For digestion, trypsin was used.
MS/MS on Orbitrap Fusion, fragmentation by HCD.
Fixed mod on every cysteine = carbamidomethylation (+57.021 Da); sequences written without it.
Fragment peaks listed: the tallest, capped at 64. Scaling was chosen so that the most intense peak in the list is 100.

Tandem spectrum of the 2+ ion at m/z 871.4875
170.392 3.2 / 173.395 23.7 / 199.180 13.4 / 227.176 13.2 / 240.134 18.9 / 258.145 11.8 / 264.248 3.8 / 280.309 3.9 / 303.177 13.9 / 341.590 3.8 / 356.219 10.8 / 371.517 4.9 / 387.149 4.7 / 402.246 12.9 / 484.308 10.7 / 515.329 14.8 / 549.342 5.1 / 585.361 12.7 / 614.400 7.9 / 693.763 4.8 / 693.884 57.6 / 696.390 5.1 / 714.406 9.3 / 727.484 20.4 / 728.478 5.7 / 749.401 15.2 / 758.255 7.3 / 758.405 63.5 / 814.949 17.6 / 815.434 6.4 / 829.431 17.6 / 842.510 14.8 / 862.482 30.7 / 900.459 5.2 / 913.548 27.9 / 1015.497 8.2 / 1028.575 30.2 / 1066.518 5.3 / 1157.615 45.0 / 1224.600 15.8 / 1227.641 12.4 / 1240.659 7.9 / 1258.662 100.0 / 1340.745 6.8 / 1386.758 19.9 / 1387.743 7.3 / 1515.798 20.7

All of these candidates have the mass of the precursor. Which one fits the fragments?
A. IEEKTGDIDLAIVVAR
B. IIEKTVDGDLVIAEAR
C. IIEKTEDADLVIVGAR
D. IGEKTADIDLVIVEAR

Candidate C.

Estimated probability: 99%
Labelled peaks:
199.18 a2
227.18 b2
240.13 EK-H2O internal
258.15 EK internal
303.18 y3
356.22 b3
402.25 y4
484.31 b4
515.33 y5
585.36 b5
614.40 y6
693.88 y13++
696.39 b6-H2O
714.41 b6
727.48 y7
749.40 y14-H2O++
758.41 y14++
814.95 y15++
829.43 b7
842.51 y8
862.48 prec-H2O++
900.46 b8
913.55 y9
1015.50 b9
1028.58 y10
1157.62 y11
1227.64 b11
1240.66 y12-H2O
1258.66 y12
1340.75 b12
1386.76 y13
1515.80 y14